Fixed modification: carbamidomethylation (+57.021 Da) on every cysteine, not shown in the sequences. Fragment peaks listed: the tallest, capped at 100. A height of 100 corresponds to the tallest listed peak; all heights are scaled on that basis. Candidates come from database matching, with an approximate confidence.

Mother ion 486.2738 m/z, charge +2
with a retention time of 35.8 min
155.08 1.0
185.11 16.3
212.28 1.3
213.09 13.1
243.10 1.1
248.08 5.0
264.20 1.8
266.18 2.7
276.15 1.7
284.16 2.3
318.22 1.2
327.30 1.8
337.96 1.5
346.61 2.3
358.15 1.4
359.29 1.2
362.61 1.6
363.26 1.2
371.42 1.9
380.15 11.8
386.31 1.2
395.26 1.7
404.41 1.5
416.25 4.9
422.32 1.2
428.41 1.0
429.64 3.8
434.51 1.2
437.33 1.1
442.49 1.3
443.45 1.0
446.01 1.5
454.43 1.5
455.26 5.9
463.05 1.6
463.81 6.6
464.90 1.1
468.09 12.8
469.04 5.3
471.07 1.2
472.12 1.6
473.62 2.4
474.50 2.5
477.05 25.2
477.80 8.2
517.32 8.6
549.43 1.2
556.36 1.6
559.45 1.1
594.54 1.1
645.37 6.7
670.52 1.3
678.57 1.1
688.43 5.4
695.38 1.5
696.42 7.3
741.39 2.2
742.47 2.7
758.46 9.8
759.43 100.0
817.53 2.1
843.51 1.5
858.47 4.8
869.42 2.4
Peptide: LVNQTGGFK(+8.01) (99%)
Modifications: a heavy SILAC label on K9
Molecular formula: C37[13C]6H70N10[15N]2O13
Theoretical neutral mass: 970.5327 Da
Mass error: +0.3 ppm
Matched intensity: 62%
Backbone bonds with an ion: 6 of 8
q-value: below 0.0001
Source protein: 3-hydroxy-3-methylglutaryl coenzyme A reductase (mvaA, A0A0H3KAM7)
Protein positions: 94-102
Observed mass: 970.533 Da
Annotation: a2 = 185.11 | b2 = 213.09 | y2-H2O = 284.16 | y7 2+ = 380.15 | y4 = 416.25 | b4 = 455.26 | prec-H2O 2+ = 477.05 | y5 = 517.32 | y6 = 645.37 | y7-H2O = 741.39 | y7-NH3 = 742.47 | y7 = 759.43 | b8 = 817.53 | y8 = 858.47

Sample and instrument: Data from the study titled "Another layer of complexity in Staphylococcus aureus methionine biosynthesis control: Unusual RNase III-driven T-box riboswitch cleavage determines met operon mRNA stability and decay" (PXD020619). Sampled organism(s): Staphylococcus aureus subsp. aureus str. Newman. Proteins were proteolysed with trypsin. The data were collected using CID fragmentation. The fragment scans are low resolution (about ±0.5 m/z).